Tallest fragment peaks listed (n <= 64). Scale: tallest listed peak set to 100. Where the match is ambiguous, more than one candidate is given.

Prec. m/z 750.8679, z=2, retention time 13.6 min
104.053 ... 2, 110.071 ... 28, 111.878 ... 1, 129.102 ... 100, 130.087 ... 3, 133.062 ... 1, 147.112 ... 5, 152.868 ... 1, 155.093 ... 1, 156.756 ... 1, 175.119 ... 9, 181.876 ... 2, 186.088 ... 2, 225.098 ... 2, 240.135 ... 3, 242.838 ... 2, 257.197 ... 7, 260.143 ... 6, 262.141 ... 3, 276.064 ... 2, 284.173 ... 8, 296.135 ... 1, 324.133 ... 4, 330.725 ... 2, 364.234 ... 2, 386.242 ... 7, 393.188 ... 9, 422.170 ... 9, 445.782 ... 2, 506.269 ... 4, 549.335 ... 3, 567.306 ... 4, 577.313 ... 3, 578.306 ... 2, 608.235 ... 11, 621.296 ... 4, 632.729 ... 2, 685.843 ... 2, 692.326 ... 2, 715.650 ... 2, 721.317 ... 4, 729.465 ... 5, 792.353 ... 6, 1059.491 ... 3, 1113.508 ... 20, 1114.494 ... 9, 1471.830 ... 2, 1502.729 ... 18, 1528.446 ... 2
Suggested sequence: MKKPSHAIADC(cam)DK
Confidence: 0.99
Precursor error: -0.8 ppm | Explained intensity: 64% | Bond coverage: 8 of 12 | Protein match: Putative heat shock protein 70 (Hsp70)-interacting protein (G4VJJ1) | Species: Schistosoma mansoni | Residues whose order the peaks leave open: M1-K2, P4-H6, A9-D10
Marked peaks: 129.102 (y1-H2O), 110.071 (imm. H), 1113.508 (y10), 608.235 (y5), 393.188 (int. PSHA), 422.170 (y3), 792.353 (y7), 260.143 (b2), 147.112 (y1), 721.317 (y6), 506.269 (int. PSHAI), 621.296 (y11++), 130.087 (y1-NH3), 262.141 (y2), 104.053 (imm. M), 296.135 (int. SHA)

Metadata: The sample derives from Schistosoma mansoni. The sample: material: male posterior third (back end); time: adult, 45 days after mouse infection; sex: male. Cleaved with trypsin.